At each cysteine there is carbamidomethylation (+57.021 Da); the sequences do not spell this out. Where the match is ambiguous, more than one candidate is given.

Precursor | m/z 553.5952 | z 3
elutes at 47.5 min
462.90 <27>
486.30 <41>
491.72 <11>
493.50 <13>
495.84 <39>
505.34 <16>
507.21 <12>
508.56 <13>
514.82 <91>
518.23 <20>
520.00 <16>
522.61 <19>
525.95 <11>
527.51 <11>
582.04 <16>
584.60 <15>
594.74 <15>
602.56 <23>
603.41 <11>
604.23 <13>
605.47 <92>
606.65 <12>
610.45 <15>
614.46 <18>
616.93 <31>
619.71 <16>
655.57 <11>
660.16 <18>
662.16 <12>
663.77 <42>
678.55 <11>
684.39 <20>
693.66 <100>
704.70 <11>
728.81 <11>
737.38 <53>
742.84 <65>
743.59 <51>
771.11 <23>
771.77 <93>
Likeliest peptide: DAFGTAHRAHSSM[+15.9949]VGV
Est. probability: 0.90
Other contenders: none
PTMs: oxidation on M13
Monoisotopic mass: 1657.7631 Da
Explained intensity: 40%
Cleavages seen: 6 of 15
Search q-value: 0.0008
From protein: Phosphoglycerate kinase (pgk1, O60101)
Protein's organism: Schizosaccharomyces pombe
Precursor neutral mass: 1657.764 Da
Residues the ladder does not order: D1-F3, G4-T5, A6-S12
Interpreted peaks:
mz,ion
495.84,b_14^3
514.82,b_15^3
584.60,y_11^2
619.71,b_12^2
663.77,y_13^2
693.66,b_13^2
742.84,b_14^2
771.77,b_15^2

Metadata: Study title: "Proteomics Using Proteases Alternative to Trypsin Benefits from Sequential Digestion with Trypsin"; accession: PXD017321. Organism(s): Schizosaccharomyces pombe OY26. Run on LTQ Orbitrap Elite, fragmented with CID. Fragment m/z values are accurate only to about 0.5.